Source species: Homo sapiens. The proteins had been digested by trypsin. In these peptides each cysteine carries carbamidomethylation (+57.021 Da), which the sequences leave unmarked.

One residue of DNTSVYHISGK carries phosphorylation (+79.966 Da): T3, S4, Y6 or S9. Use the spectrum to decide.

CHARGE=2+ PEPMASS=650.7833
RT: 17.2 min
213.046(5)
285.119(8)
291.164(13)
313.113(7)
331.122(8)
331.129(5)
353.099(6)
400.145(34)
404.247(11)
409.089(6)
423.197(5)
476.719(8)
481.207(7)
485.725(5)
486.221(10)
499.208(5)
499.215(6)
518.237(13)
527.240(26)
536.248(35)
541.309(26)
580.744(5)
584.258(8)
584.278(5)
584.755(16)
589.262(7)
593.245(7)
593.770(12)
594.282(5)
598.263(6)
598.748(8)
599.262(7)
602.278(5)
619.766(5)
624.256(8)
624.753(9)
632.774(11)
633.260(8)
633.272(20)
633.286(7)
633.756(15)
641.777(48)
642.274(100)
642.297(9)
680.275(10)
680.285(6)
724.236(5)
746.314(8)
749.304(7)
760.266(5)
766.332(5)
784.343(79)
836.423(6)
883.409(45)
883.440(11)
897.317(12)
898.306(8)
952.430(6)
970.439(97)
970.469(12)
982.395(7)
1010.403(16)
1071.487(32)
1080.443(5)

The peptide is DNTSVY[+79.9663]HISGK; the site is Y6. Ion(s) y6 at 784.343 and y7 at 883.409: match for Y6, no match for S4. Y6 accounts for y6 at 784.343, y7 at 883.409 and y8 at 970.439, which T3 cannot do. Take y3 at 291.164, y5 at 541.309 and b8 at 1010.403: this evidence fits Y6 and not S9.

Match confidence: 0.99
Peaks accounted for: 642.27 = p-NH3^2; 970.44 = y8; 784.34 = y6; 641.78 = p-H2O^2; 883.41 = y7; 536.25 = y9^2; 400.15 = b4-H2O; 1071.49 = y9; 527.24 = y9-H2O^2; 541.31 = y5; 1010.40 = b8; 584.76 = y10-NH3^2; 291.16 = y3; 897.32 = b7; 404.25 = y4; 584.26 = y10-H2O^2; 331.12 = b3; 476.72 = y8-H2O^2; 313.11 = b3-H2O; 593.25 = internal VY[+79.9663]HI; 499.22 = b5-H2O; 952.43 = y8-H2O; 760.27 = b6; 766.33 = y6-H2O; 485.73 = y8^2